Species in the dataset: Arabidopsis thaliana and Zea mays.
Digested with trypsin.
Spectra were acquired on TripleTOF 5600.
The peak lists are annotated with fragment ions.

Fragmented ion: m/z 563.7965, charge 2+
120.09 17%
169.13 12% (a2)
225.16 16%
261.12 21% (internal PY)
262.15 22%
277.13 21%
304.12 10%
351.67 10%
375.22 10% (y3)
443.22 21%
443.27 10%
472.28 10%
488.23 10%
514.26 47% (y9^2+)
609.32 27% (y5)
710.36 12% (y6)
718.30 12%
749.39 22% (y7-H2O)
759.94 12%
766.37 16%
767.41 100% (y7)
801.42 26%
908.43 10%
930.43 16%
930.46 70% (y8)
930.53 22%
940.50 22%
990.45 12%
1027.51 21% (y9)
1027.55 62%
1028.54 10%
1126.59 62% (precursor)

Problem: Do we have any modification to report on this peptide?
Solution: No, there is none to report.

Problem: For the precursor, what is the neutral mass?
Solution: 1125.578 Da, where the mass equals 2 times (m/z − 1.00728).

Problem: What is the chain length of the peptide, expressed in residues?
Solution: 10 residues in total.

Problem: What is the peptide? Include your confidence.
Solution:
- VPYGTSFLDK [near certain]

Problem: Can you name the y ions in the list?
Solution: y3, y5, y6, y7, y8 and y9.

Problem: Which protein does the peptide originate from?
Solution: 4-hydroxy-7-methoxy-3-oxo-3,4-dihydro-2H-1,4-benzoxazin-2-yl glucoside beta-D-glucosidase 1, chloroplastic (GLU1, P49235, Zea mays), residues 320 to 329; number of other genes with the same peptide: 3.

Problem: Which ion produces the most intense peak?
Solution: m/z 767.41 = y7; the last 7 residues (GTSFLDK), charge 1+.